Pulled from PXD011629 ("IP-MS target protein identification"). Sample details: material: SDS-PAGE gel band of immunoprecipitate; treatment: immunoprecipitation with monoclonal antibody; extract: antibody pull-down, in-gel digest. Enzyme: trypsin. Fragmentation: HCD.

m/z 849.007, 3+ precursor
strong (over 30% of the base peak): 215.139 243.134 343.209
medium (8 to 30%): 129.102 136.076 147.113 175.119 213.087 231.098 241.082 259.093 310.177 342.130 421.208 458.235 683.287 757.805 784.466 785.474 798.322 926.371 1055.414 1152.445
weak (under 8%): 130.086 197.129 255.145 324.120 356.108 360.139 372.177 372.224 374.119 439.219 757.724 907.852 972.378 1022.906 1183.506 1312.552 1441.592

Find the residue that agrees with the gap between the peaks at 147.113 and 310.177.
gap=163.064; residue=tyrosine (Y); residue mass=163.063

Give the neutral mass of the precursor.
Computed: 2543.999 Da. Method: (m/z − 1.00728) × 3.

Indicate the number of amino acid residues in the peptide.
Number of residues: 20.

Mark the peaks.
y1-H2O: 129.102
y1-NH3: 130.086
imm Y: 136.076
y1: 147.113
int(ET-H2O): 213.087
a2: 215.139
int(ET): 231.098
int(EE-H2O): 241.082
b2: 243.134
int(EE): 259.093
y2: 310.177
int(EET-H2O): 342.130
int(EED-H2O): 356.108
int(EET): 360.139
b3: 372.177
int(EED): 374.119
y3-H2O: 421.208
y3: 439.219
y5: 683.287
y6: 798.322
y14(2+): 907.852
y7: 926.371
y15(2+): 972.378
y16(2+): 1022.906
y8: 1055.414
y9: 1183.506
y10: 1312.552
y11: 1441.592

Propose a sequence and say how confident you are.
1. LEEETEEDEEEKEQDEDEYK (99%)